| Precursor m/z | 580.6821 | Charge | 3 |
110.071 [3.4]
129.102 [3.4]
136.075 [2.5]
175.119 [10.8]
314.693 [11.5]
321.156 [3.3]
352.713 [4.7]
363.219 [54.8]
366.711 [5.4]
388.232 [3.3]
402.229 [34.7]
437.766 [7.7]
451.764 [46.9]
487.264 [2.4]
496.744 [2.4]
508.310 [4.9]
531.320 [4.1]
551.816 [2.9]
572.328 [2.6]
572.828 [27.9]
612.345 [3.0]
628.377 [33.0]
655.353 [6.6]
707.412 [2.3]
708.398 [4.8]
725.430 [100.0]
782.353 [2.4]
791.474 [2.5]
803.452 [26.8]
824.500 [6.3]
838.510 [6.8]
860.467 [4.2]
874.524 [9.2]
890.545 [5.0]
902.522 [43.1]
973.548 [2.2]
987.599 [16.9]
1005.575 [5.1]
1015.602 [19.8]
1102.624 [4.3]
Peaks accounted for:
y1 +R 175.119
y5 531.320
y6 +P 628.377
y6++ 314.693
y7 +P 725.430
y7++ 363.219
y8 +I 838.510
b6++ 366.711
b7 +A 803.452
b7++ 402.229
b8 +V 902.522
b8++ 451.764
b9 +I 1015.602
b9++ 508.310
y7-H2O 707.412
y7-NH3 708.398
a8 874.524
immonium H 110.071
Top hit: HERVPLAVIPPATLAR
Est. probability: 90%
Close rivals: none found
Mods: none
Elemental formula: C79H134N24O20
Calculated mass: 1739.0206 Da
Cleavages seen: 7 of 15
Species: Akkermansia muciniphila
Neutral mass: 1739.024 Da
Order taken from the database: H1-L6, A12-A15
Probable co-eluting peptide: RDVLQIVYR, charge 2, m/z 581.34; its peaks: b5 612.345, y6 791.474, b7 824.500, y7 890.545, y8 1005.575

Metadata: Source species: Akkermansia muciniphila ATCC BAA-835. Recorded for this sample: strain: MucT (ATCC BAA-835); material: cells; medium: basal medium; treatment: vehicle control; time: 12 h. The protein sample was treated with trypsin for digestion. Spectra were acquired by HCD fragmentation; the instrument was Orbitrap Exploris 480.